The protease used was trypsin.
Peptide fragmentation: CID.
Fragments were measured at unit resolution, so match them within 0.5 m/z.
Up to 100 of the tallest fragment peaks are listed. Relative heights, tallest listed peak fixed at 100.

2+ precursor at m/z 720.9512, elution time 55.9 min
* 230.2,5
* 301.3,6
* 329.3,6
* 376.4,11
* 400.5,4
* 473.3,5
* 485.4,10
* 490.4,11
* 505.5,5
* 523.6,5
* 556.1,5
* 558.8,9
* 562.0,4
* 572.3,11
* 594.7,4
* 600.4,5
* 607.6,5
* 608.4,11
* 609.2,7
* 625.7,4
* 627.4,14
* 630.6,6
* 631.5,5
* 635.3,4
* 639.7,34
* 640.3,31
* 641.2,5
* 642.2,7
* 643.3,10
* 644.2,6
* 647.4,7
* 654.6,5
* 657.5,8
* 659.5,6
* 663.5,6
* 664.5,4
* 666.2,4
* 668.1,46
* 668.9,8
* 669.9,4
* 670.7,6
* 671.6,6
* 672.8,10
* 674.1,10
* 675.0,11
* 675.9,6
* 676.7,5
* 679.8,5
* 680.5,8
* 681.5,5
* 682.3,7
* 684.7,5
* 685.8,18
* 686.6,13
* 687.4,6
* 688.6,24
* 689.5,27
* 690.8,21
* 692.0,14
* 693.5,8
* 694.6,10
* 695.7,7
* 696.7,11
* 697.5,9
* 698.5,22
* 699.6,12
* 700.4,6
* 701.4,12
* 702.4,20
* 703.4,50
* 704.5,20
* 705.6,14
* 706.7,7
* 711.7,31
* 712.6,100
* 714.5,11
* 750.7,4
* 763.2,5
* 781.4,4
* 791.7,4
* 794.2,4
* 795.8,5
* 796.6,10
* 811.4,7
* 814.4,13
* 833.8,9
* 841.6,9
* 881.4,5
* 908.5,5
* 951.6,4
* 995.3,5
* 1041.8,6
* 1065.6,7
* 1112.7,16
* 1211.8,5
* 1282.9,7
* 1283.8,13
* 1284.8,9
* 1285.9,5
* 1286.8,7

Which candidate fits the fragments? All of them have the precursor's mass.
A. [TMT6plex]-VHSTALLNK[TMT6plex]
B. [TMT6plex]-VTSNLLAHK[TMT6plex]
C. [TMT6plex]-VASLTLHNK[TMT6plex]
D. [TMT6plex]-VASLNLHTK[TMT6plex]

[TMT6plex]-VASLTLHNK[TMT6plex], labeled C. Matched b and y fragment ions: 7 for A, 6 for B, 13 for C and 9 for D.

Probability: 99%
Interpreted peaks: 711.7 is precursor-H2O++, 1112.7 is y(8), 627.4 is y(3), 814.4 is b(6), 701.4 is b(5), 572.3 is a(4), 376.4 is y(1), 490.4 is y(2), 796.6 is b(6)-H2O, 841.6 is y(5), 1065.6 is b(8), 301.3 is a(1), 329.3 is b(1), 473.3 is y(2)-NH3, 600.4 is b(4), 951.6 is b(7)